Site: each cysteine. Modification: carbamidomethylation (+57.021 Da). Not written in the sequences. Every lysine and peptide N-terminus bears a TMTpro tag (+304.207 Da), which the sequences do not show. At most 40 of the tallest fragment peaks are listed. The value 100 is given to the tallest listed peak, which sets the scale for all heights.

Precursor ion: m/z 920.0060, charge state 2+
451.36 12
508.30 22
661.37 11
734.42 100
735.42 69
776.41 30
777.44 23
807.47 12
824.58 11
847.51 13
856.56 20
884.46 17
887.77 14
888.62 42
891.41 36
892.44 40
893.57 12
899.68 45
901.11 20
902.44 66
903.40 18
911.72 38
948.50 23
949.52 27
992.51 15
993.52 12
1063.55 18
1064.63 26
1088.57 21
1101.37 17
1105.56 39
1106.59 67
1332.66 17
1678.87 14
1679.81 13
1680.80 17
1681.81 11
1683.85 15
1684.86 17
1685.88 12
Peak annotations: 451.36 y1 | 508.30 y2 | 734.42 y4 | 847.51 y5 | 948.50 y6 | 1063.55 y7 | 661.37 b3 | 776.41 b4 | 891.41 b5 | 992.51 b6 | 1105.56 b7 | 1088.57 b7-NH3
Assignment: NLEDDTLPEGK
Confidence: confident
Mods: only the fixed ones; Formula: C67[13C]14H133N15[15N]4O28; Monoisotopic mass: 1837.9919 Da; Precursor error: +3.0 ppm; Backbone bonds with an ion: 7 of 10; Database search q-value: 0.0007; Precursor neutral mass: 1837.997 Da

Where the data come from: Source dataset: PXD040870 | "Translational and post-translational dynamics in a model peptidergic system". Source organism: Rattus norvegicus. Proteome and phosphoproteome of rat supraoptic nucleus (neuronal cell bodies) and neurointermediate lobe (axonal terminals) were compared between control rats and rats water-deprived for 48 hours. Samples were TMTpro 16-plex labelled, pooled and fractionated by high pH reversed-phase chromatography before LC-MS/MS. The sample: strain: Sprague Dawley; material: supraoptic nucleus (neuronal cell bodies); group: treatments mixed within TMT plex: control and 48 h water deprivation; fraction: 12. The enzyme used for digestion was trypsin. Data were collected with CID fragmentation on Orbitrap Fusion Lumos. Fragment m/z values are accurate only to about 0.5.